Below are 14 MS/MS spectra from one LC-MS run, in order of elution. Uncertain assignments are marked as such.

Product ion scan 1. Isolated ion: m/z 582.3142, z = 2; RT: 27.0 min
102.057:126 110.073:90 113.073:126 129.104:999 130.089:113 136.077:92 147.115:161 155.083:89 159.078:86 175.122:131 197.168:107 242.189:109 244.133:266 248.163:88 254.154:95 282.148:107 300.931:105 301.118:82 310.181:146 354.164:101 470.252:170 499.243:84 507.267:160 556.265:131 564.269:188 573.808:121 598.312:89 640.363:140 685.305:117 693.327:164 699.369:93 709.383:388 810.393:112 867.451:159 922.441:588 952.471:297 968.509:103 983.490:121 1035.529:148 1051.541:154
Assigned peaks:
- y1 +K, 147.12
- y2 +T, 248.16
- y4 +GW(+15.99), 507.27
- y6 +AD, 693.33
- y8 +TQ, 922.44
- y9 +I, 1035.53
- b2 +KI, 242.19
- y1-18, 129.10
- y1-17, 130.09
- precursor-17^2+, 573.81
Sequence: KITQADGW(+15.99)TK [moderate]

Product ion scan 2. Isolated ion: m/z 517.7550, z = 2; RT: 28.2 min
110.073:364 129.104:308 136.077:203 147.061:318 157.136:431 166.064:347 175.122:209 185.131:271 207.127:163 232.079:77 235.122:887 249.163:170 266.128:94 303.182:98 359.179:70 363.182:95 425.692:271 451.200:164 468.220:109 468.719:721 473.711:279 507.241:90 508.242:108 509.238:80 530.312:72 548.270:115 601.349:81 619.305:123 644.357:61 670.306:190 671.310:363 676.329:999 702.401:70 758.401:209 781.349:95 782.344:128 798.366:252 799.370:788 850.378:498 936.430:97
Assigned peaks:
- y1 +R, 175.12
- y3 +GA, 303.18
- y5 +LN, 530.31
- y6 +A, 601.35
- y7 +T, 702.40
Sequence: DDTTALNGAR via the M+1 peak [moderate]

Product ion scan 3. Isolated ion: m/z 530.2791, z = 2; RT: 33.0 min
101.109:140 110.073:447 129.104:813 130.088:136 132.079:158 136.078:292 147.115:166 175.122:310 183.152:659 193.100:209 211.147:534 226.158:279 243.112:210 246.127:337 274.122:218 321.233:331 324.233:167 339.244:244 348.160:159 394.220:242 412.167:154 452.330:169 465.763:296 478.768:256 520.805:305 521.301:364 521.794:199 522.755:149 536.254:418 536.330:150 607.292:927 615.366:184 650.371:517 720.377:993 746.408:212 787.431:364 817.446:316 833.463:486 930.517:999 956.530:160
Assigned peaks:
- y1 +R, 175.12
- y6, 615.37
- y7 +M, 746.41
- y8 +A, 817.45
- b2 +NQ, 243.11
Sequence: NQAMAQLAGR [moderate]

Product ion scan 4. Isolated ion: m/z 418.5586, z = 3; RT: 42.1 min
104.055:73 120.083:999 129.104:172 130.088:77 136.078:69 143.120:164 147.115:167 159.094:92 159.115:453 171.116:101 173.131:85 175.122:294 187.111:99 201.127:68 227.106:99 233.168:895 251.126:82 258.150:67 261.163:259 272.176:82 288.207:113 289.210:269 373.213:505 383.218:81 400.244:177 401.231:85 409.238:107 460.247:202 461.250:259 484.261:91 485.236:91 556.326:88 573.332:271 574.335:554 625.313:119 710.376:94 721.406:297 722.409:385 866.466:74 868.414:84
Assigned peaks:
- y1 +R, 175.12
- y2 +P, 272.18
- y3 +H, 409.24
- y5 +TD, 625.31
- y7 +GW, 868.41
- y8^2+ +T, 485.24
- b2 +IG, 171.12
- a2, 143.12
- Imm-W, 159.09
Sequence: IGLTGWTDHPR via the M+1 peak [high]
Monoisotopic mass: 1251.6360 Da

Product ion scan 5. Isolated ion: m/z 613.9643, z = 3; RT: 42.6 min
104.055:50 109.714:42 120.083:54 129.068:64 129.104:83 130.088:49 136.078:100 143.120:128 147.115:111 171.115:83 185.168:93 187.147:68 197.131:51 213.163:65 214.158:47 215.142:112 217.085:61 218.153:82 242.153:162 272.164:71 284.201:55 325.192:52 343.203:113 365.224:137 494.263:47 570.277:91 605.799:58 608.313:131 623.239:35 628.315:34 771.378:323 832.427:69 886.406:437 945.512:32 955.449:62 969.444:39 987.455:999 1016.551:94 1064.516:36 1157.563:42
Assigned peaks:
- y1 +K, 147.12
- y5, 628.32
- y9, 1064.52
- b2 +LG, 171.12
- b3 +T, 272.16
- y1-18, 129.10
- y1-17, 130.09
- a2, 143.12
- Imm-F, 120.08
- Imm-Y, 136.08
Sequence: LGTN(+0.98)GNAFSSYVHETNK [low]; or LGTNGN(+0.98)AFSSYVHETNK [very low]

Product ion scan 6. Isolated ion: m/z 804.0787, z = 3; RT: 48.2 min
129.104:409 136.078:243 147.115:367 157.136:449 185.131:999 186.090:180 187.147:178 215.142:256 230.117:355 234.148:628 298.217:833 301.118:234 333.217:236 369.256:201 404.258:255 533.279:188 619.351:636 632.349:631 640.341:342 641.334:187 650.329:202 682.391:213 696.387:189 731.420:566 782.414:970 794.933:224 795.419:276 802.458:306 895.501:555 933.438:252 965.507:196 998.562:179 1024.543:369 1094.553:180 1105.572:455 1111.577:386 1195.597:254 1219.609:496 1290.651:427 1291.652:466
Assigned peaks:
- y1 +K, 147.12
- y2 +S, 234.15
- y3 +V, 333.22
- y4 +A, 404.26
- y6 +SQ, 619.35
- y7 +Y, 782.41
- y8 +L, 895.50
- y9 +E, 1024.54
- y10 +S, 1111.58
- b5, 533.28
- b6 +V, 632.35
- b7 +V, 731.42
- b8 +A, 802.46
- b13^2+, 650.33
- y1-18, 129.10
- y10-17, 1094.55
- y12-18, 1290.65
- int(AN), 186.09
- int(NAD), 301.12
- Imm-Y, 136.08
- y12-18 iso1, 1291.65
Sequence: KFDAAVVANADNT(-18.01)SELYSQAVSK [low]; or KFDAAVVANAD(-18.01)NTSELYSQAVSK [low]

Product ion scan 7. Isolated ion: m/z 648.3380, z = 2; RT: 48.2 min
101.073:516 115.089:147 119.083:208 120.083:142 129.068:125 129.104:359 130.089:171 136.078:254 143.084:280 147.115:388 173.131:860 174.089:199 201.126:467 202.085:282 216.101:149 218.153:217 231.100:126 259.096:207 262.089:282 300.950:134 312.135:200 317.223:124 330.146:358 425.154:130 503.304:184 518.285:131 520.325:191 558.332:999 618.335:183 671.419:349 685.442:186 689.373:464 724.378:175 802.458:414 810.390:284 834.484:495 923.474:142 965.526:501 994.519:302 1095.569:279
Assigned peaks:
- y1 +K, 147.12
- y2 +A, 218.15
- y3 +V, 317.22
- y4 +W, 503.30
- y5 +D, 618.34
- y6 +A, 689.37
- y7 +L, 802.46
- y8 +Y, 965.53
- b2 +NS, 202.09
- b3 +Q, 330.15
- y1-18, 129.10
- y1-17, 130.09
- y2-17, 201.13
- b3-18, 312.14
- a2, 174.09
- Imm-Q, 101.07
- Imm-Y, 136.08
Sequence: NSQYLADWVAK via the M+1 peak [very high]
Monoisotopic mass: 1293.6354 Da

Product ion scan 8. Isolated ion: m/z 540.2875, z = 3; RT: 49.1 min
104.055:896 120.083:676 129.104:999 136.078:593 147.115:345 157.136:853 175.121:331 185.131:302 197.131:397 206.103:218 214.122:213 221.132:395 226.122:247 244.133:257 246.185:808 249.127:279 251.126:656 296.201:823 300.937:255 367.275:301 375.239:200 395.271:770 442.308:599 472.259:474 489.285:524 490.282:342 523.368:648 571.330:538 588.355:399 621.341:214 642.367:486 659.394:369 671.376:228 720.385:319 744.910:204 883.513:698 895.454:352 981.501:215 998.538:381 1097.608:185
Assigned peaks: none made
Sequence: not identified

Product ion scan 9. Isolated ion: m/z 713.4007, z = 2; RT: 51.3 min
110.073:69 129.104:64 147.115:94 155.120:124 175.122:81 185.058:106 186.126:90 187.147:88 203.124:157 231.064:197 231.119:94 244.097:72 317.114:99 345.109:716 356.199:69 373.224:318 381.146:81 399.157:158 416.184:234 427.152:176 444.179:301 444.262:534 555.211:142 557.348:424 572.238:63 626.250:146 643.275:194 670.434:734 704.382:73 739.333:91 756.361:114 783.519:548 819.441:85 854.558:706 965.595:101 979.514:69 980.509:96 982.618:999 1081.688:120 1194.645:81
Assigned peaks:
- y1 +R, 175.12
- y3 +PT, 373.22
- y4 +A, 444.26
- y5 +I, 557.35
- y6 +I, 670.43
- y7 +I, 783.52
- y8 +A, 854.56
- y9 +Q, 982.62
- y10 +V, 1081.69
- b2 +N(+0.98)D, 231.06
- b3 +N, 345.11
- b4 +V, 444.18
- b5 +Q, 572.24
- b6 +A, 643.28
- b7 +I, 756.36
- y3-17, 356.20
- y9-17, 965.60
- b4-17, 427.15
- b5-17, 555.21
- b6-17, 626.25
- b7-17, 739.33
- a3, 317.11
- a4, 416.18
Sequence: N(+0.98)DNVQAIIIAPTR [high]
Monoisotopic mass: 1424.7623 Da
Precursor mass error: +17.2 ppm

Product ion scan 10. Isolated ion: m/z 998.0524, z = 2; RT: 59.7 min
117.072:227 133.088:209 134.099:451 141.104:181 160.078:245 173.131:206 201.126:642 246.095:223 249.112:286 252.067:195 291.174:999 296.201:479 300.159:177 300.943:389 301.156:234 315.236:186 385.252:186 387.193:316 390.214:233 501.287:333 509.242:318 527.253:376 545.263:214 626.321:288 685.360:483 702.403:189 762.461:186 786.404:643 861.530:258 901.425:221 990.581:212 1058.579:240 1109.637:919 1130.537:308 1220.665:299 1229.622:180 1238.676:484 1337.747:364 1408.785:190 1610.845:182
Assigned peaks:
- y2 +TE, 249.11
- y6, 685.36
- y10, 1109.64
- y11 +E, 1238.68
- y12 +V, 1337.75
- y13 +A, 1408.79
- y15 +DS, 1610.85
- b2 +IS, 201.13
- b4 +IA, 385.25
- y11-18, 1220.67
- b3-18, 296.20
- a2, 173.13
- int(IAD), 300.16
- int(SIAD), 387.19
Sequence: ISIADSAVEPTLIHSIVTE [high]
Monoisotopic mass: 1994.0572 Da
Precursor mass error: +16.6 ppm
Specificity: one end was not made by the enzyme

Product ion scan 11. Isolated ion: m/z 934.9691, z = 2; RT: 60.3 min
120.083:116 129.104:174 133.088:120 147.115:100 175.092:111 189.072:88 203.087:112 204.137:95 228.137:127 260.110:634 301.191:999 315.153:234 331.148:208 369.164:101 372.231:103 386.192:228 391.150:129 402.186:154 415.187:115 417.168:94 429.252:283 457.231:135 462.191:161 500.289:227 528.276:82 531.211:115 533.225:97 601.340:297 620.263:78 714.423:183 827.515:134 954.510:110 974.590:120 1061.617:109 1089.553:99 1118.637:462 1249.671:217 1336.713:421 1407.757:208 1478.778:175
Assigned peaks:
- y1 +K, 147.12
- y2 +G, 204.14
- y3 +P, 301.19
- y4 +A, 372.23
- y5 +G, 429.25
- y6 +A, 500.29
- y7 +T, 601.34
- y8 +L, 714.42
- y9 +L, 827.52
- y10 +F, 974.59
- y11 +S, 1061.62
- y12 +G, 1118.64
- y13 +M, 1249.67
- y14 +S, 1336.71
- y15 +A, 1407.76
- y16 +A, 1478.78
- b2 +AM, 203.09
- b3 +G, 260.11
- b4 +M, 391.15
- b5 +A, 462.19
- b6 +A, 533.23
- b7 +S, 620.26
- y1-18, 129.10
- a2, 175.09
- int(MG), 189.07
- int(GMAA), 331.15
- Imm-F, 120.08
Sequence: AMGMAASMGSFLLTAGAPGK [very high]
Monoisotopic mass: 1867.8994 Da
Precursor mass error: +12.9 ppm
Specificity: one end was not made by the enzyme

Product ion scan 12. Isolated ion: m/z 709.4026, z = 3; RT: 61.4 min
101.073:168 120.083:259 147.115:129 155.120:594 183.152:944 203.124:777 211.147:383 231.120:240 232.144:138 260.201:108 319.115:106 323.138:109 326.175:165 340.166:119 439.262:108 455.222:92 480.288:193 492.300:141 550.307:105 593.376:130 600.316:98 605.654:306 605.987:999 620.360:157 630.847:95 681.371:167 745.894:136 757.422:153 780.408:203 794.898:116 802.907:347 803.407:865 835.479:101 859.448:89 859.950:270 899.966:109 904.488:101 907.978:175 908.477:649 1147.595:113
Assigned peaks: none made
Sequence: no reliable match

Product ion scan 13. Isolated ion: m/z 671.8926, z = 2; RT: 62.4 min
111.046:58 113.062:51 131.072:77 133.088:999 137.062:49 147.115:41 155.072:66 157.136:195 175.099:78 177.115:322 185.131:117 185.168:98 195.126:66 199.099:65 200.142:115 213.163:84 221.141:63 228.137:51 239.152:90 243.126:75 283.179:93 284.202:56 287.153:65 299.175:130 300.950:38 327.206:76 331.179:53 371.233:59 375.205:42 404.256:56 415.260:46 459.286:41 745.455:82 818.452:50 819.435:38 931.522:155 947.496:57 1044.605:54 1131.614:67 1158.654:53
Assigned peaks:
- y1 +K, 147.12
- y4 +ASV, 404.26
- y7 +DII, 745.46
- y8 +E(+57.02), 931.52
- y9 +I, 1044.61
- y10 +N, 1158.65
- b2 +AL, 185.13
- b3 +N, 299.18
- a2, 157.14
- int(IASV), 371.23
Sequence: ALNIE(+57.02)DIIASVK [moderate]

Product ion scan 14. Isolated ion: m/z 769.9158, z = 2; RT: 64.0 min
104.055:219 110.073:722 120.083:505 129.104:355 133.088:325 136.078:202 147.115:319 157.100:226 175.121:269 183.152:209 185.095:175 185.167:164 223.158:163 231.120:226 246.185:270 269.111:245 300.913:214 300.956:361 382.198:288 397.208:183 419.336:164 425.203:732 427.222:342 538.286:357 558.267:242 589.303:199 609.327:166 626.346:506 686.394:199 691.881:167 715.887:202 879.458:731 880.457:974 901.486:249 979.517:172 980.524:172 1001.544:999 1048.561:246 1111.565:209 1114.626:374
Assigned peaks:
- y1 +K, 147.12
- y2 +V, 246.19
- y5 +NND, 589.30
- y9, 1001.54
- y10 +I, 1114.63
- y11^2+ +H, 626.35
- b1 +(+43.01)-I, 157.10
- b3 +MH, 425.20
- b4 +I, 538.29
- b5 +A, 609.33
- a1, 129.10
- a3, 397.21
- int(MH), 269.11
- int(MHI), 382.20
- Imm-M, 104.06
- Imm-H, 110.07
Sequence: (+43.01)-IMHIAEVLNNDVK [high]
Monoisotopic mass: 1537.7923 Da
Precursor mass error: +16.1 ppm

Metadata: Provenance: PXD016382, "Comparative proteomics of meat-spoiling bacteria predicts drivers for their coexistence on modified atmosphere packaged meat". Proteolysis was carried out with trypsin. The measurements used Q Exactive HF-X as the mass spectrometer and HCD for fragmentation.